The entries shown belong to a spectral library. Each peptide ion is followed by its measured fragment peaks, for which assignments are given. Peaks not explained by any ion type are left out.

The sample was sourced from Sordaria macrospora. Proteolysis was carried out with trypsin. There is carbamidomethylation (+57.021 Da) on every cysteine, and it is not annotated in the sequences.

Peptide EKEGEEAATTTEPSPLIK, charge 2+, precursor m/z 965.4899
147.113 <111> = y1
185.093 <44> = internal-PS
211.144 <90> = internal-PL
240.133 <353> = b2-H2O
258.146 <158> = b2
260.197 <191> = y2
316.114 <41> = internal-EGE
369.177 <72> = b3-H2O
387.188 <253> = b3
395.227 <114> = internal-PSPL
426.201 <42> = b4-H2O
470.333 <395> = y4
555.242 <62> = b5-H2O
573.247 <67> = b5
636.408 <37> = y6-H2O
654.419 <999> = y6
684.282 <66> = b6-H2O
702.288 <51> = b6
755.319 <70> = b7-H2O
765.440 <56> = y7-H2O
773.328 <98> = b7
783.450 <179> = y7
826.363 <53> = b8-H2O
844.365 <156> = b8
884.508 <330> = y8
927.399 <68> = b9-H2O
945.400 <146> = b9
956.478 <437> = parent-H2O^2+
985.559 <391> = y9
1028.436 <49> = b10-H2O
1046.456 <62> = b10
1086.609 <747> = y10
1147.496 <66> = b11
1157.641 <638> = y11
1228.678 <472> = y12
1258.524 <141> = b12-H2O
1276.547 <280> = b12
1339.697 <55> = y13-H2O
1357.739 <329> = y13
1460.620 <76> = b14
1486.754 <68> = y14
1543.788 <409> = y15
1670.763 <111> = b16
1672.849 <376> = y16
ID confidence: very high

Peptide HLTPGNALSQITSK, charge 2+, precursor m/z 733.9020
110.071 <346> = imm. H
129.102 <224> = y1-H2O
130.086 <32> = y1-NH3
147.113 <55> = y1
215.139 <54> = internal-LT
223.155 <446> = a2
234.145 <81> = y2
251.150 <999> = b2
335.192 <119> = y3
340.160 <22> = internal-PGNA
352.198 <336> = b3
448.273 <28> = y4
453.247 <23> = internal-PGNAL
558.308 <48> = y11^2+
576.335 <31> = y5
608.825 <22> = y12^2+
663.366 <106> = y6
691.348 <48> = b7
724.894 <115> = parent-H2O^2+
776.453 <59> = y7
804.431 <45> = b8
891.463 <18> = b9
961.531 <25> = y9
1001.504 <32> = b10-H2O
1018.560 <78> = y10
1019.531 <68> = b10
1097.581 <28> = y11-H2O
1098.572 <31> = y11-NH3
1115.605 <819> = y11
1132.600 <41> = b11
1198.638 <94> = y12-H2O
1215.625 <18> = b12-H2O
1216.653 <602> = y12
1329.744 <103> = y13
ID confidence: very high

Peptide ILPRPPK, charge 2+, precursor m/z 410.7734
70.065 <58> = imm. P
84.081 <79> = imm. K-NH3
86.097 <999> = imm. L/I
129.102 <75> = y1-H2O
130.086 <15> = y1-NH3
147.113 <16> = y1
199.180 <672> = a2
227.174 <115> = b2
254.161 <173> = internal-PR
297.689 <254> = y5^2+
341.220 <58> = y3
354.228 <21> = y6^2+
594.372 <894> = y5
707.457 <35> = y6
ID confidence: high

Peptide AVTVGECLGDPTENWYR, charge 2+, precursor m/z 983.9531
143.116 <61> = a2
171.113 <99> = b2
173.128 <77> = internal-VT-CO
175.120 <48> = y1
183.112 <22> = internal-VT-H2O
201.123 <48> = internal-VT
244.166 <11> = a3
246.126 <18> = internal-CL-CO
254.150 <198> = b3-H2O
258.145 <25> = internal-TVG
272.160 <165> = b3
274.122 <16> = internal-CL
286.139 <20> = internal-VGE
290.081 <12> = internal-EC
338.182 <67> = y2
347.100 <70> = internal-GEC
353.218 <85> = b4-H2O
387.186 <26> = internal-TVGE
410.242 <23> = b5-H2O
446.167 <47> = internal-VGEC
460.185 <10> = internal-GECL
524.260 <45> = y3
539.277 <34> = b6-H2O
557.292 <18> = b6
638.303 <111> = y4
699.306 <21> = b7-H2O
717.315 <12> = b7
767.341 <18> = y5
812.391 <12> = b8-H2O
868.391 <14> = y6
948.433 <44> = y16^2+
965.448 <999> = y7
1080.469 <61> = y8
1120.477 <15> = y9-NH3
1137.497 <421> = y9
1250.581 <153> = y10
1410.610 <150> = y11
1411.614 <168> = y11 13C
1522.609 <11> = y12-NH3
1579.645 <26> = y13-NH3
1596.670 <217> = y13
1597.673 <276> = y13 13C
ID confidence: very high